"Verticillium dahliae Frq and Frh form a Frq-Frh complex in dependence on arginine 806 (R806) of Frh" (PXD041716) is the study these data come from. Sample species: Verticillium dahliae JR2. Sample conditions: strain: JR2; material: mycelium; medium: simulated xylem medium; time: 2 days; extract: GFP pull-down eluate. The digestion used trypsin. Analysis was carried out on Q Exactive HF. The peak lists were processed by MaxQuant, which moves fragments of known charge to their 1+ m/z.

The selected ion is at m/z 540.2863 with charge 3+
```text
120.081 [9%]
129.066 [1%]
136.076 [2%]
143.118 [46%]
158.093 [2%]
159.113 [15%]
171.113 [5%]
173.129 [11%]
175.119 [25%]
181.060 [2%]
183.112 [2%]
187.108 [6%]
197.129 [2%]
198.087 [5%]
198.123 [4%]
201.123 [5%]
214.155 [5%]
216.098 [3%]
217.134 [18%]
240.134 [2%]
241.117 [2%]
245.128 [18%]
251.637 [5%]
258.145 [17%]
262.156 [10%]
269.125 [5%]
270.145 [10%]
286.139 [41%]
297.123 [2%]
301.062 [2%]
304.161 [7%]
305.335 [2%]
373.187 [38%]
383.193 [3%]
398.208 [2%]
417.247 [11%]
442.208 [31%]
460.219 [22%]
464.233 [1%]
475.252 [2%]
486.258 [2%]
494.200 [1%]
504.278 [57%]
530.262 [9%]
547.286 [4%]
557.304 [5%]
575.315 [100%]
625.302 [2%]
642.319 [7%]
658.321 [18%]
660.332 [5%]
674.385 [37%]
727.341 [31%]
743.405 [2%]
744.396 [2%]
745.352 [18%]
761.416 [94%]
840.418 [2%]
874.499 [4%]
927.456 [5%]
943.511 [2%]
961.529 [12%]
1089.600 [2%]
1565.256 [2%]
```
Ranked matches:
- (+57.02)-LDPFQSLSVASIER [0.90]
Modified residues: carbamidomethylation on the N-terminus | Molecular formula: C71H115N19O24 | Precursor mass error: +0.5 ppm | Share of listed intensity explained: 86% | Bond coverage: 13 of 13 | Residues whose order the peaks leave open: none
Assignments: y1 at 175.119 | y2 at 304.161 | y3 at 417.247 | y4 at 504.278 | y5 at 575.315 | y6 at 674.385 | y7 at 761.416 | y8 at 874.499 | y9 at 961.529 | y10 at 1089.600 | b1 at 171.113 | b2 at 286.139 | b3 at 383.193 | b4 at 530.262 | b5 at 658.321 | b6 at 745.352 | y1-NH3 at 158.093 | y5-H2O at 557.304 | y7-H2O at 743.405 | y7-NH3 at 744.396 | b6-H2O at 727.341 | b7-H2O at 840.418 | b8-H2O at 927.456 | a1 at 143.118 | a2 at 258.145 | int. SV-CO at 159.113 | int. SL-CO at 173.129 | int. SL-H2O at 183.112 | int. SV at 187.108 | int. QS-H2O at 198.087 | int. SL at 201.123 | int. QS at 216.098 | int. PF-CO at 217.134 | int. PF at 245.128 | int. PFQ at 373.187 | int. PFQS at 460.219 | int. PFQSLS at 660.332 | immonium F at 120.081